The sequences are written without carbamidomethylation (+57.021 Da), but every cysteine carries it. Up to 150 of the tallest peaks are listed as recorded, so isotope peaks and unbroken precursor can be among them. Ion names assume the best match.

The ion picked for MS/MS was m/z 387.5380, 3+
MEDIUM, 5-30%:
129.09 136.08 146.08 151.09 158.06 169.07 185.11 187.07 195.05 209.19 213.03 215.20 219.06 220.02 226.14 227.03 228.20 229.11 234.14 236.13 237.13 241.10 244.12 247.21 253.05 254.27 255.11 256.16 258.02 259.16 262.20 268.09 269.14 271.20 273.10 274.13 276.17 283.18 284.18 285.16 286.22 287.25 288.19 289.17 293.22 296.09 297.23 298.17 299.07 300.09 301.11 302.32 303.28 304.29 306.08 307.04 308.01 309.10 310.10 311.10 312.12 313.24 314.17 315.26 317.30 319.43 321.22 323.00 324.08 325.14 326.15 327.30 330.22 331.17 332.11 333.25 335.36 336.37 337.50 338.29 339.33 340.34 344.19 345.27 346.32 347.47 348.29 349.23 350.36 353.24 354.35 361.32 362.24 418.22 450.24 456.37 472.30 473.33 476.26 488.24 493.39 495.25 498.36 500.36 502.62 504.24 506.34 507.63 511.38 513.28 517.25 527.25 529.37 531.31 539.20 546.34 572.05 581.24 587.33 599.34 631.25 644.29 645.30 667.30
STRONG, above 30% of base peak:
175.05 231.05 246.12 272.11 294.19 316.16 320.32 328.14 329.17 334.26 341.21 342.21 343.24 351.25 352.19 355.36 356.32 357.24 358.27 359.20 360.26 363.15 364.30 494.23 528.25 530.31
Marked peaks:
175.05	y1
262.20	y2
363.15	y3
494.23	y4
631.25	y5
316.16	y5^2+
530.31	b4
667.30	b5
334.26	b5^2+
136.08	imm. Y
495.25	y4 M+1
531.31	b4 M+1
Likeliest peptide: RPIYHMTSR
Estimated confidence: high
Other possibilities: none found
PTMs: none | Calculated monoisotopic mass: 1159.5920 Da | Share of listed intensity explained: 15% | Backbone bonds with an ion: 5 of 8 | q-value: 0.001 | Protein match: S-adenosylmethionine synthase (TCDM_02068, V5B756) | Organism: Trypanosoma cruzi

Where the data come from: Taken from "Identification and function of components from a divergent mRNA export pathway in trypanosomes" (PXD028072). Sample origin: Trypanosoma cruzi Dm28c. Sample conditions: strain: Dm28c; genotype: wild type. Protein digestion was performed with trypsin. Acquisition was done on LTQ Orbitrap XL ETD. The fragment scans are low resolution (about ±0.5 m/z).